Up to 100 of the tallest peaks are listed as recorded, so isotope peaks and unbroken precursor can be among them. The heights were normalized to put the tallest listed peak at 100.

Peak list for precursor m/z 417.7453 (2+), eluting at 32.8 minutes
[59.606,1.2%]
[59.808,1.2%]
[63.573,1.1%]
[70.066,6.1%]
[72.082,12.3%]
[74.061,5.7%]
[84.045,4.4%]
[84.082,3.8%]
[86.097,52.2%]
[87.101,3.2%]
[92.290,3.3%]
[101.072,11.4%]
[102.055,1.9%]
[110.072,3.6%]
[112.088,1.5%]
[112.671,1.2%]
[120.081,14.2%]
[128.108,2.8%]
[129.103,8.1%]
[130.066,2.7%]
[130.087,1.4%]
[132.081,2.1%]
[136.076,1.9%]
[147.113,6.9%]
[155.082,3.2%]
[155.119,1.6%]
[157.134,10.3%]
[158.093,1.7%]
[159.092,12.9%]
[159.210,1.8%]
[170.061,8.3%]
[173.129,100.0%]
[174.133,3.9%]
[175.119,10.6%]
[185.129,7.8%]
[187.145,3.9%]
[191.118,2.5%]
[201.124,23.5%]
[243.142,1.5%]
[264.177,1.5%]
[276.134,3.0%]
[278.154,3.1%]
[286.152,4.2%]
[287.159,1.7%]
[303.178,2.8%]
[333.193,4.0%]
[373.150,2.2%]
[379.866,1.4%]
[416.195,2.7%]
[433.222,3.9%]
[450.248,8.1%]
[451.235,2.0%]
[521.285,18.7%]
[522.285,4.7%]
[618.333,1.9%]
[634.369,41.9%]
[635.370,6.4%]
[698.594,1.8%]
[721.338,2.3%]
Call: TVLAFQR, 99%
Precursor mass error: +0.1 ppm
Protein match: Alanyl-transfer RNA synthetases family profile domain-containing protein (FUG_LOCUS144981, A0A2H3GA52)
Precursor neutral mass: 833.476 Da
Order not shown by the fragments: T1-V2
Fragment assignments: 72.082: immonium V | 74.061: a1 | 84.045: immonium Q-17 | 86.097: immonium L/I | 87.101: immonium L/I isotope | 101.072: immonium Q | 112.088: immonium R-17 | 120.081: immonium F | 157.134: LA-28 internal | 158.093: y1-17 | 173.129: a2 | 174.133: a2 isotope | 175.119: y1 | 185.129: LA internal | 201.124: b2 | 276.134: FQ internal | 286.152: y2-17 | 303.178: y2 | 433.222: y3-17 | 450.248: y3 | 521.285: y4 | 522.285: y4 isotope | 634.369: y5 | 635.370: y5 isotope

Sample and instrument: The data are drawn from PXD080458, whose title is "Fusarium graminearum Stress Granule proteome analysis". Sample organism: Fusarium graminearum. Recorded for this sample: extract: stress granule-enriched fraction. The digestion used trypsin. Analysis was carried out on Q Exactive.